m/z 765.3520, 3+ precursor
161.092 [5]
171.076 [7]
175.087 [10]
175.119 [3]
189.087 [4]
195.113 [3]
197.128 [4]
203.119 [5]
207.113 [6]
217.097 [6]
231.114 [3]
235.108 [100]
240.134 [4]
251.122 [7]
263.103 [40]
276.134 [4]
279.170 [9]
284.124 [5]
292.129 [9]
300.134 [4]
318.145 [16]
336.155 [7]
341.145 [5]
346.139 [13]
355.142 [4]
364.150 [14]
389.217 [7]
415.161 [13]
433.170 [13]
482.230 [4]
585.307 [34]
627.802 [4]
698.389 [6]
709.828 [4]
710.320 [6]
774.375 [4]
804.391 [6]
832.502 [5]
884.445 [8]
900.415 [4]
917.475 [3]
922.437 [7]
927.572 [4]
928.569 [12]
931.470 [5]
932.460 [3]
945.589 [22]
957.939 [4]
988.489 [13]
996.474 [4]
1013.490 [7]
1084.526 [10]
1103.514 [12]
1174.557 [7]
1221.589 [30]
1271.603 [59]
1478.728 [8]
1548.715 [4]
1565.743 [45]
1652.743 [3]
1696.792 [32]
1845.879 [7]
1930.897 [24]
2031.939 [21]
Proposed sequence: DFTSFMSSGIHAEGEKYQFL [0.99]
Mods: none
Share of listed intensity explained: 58%
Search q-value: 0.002
Source protein: Profilin (NEMVEDRAFT_v1g246711, A7SQ65)
Residues: 64-83
Precursor neutral mass: 2293.034 Da
Specificity: one end was not made by the enzyme
Order taken from the database: D1-F2, S8-I10, G14-E15, K16-Q18, F19-L20
Peak identities:
int. TS-CO: 161.092
int. TS-H2O: 171.076
int. TS: 189.087
a2: 235.108
b2: 263.103
int. QF: 276.134
y2: 279.170
int. YQ: 292.129
a3: 336.155
b3-H2O: 346.139
b3: 364.150
y3-H2O: 389.217
b4-H2O: 433.170
y5: 698.389
y14-H2O²⁺: 774.375
y7: 884.445
y16²⁺: 922.437
y8-NH3: 996.474
y8: 1013.490
y9: 1084.526
y10: 1221.589
y13: 1478.728
y14-NH3: 1548.715
y14: 1565.743
y15: 1696.792
y17: 1930.897
y18: 2031.939

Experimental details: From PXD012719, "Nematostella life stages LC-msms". Biological source: Nematostella vectensis. Peptides were generated by digestion with trypsin. The peptides were measured on Q Exactive. The peak lists were processed by MaxQuant, which moves fragments of known charge to their 1+ m/z.